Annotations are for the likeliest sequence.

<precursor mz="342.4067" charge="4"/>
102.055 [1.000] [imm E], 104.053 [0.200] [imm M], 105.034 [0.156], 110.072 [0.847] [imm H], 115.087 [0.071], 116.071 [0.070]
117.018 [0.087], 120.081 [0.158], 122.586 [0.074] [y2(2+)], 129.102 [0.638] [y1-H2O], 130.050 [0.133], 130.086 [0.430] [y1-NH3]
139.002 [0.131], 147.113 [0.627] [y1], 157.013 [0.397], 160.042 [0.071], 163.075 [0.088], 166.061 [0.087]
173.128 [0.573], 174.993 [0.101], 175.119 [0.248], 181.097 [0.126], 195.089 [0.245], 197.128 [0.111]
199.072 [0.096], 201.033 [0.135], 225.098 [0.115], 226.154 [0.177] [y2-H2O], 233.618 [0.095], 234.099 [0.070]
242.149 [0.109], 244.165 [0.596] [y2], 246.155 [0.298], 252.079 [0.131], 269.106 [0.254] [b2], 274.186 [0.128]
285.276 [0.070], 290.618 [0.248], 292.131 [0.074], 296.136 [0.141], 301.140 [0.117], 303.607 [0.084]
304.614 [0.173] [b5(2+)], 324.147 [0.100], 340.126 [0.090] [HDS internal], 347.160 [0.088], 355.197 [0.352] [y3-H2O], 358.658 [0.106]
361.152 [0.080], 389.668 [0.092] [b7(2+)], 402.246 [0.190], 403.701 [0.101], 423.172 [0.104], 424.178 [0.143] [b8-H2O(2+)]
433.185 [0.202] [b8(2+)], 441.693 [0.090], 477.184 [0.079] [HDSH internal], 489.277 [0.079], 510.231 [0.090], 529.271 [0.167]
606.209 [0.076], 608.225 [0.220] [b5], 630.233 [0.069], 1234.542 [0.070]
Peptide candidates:
#1 MHDSHLGSEEPK 0.99
Modified residues: none; Molecular formula: C56H87N17O21S; Error: -0.5 ppm; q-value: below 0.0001; Protein's organism: Homo sapiens; Measured neutral mass: 1365.598 Da; Order not fixed by the main ion series: M1-H2, D3-H5, L6-G7

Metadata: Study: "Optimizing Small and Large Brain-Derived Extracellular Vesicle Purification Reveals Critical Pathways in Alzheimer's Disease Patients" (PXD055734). The sample material stems from Homo sapiens. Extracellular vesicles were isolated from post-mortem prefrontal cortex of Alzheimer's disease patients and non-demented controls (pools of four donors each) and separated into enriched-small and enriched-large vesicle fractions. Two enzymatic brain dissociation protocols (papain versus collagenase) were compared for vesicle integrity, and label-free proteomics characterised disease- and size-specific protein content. Recorded for this sample: material: brain-derived extracellular vesicles (prefrontal cortex, post-mortem); clinical group: Alzheimer's disease; extract: enriched-large extracellular vesicles; brain dissociation enzyme: collagenase. The protein sample was treated with trypsin for digestion. Mass spectrometer Q Exactive, fragmentation HCD.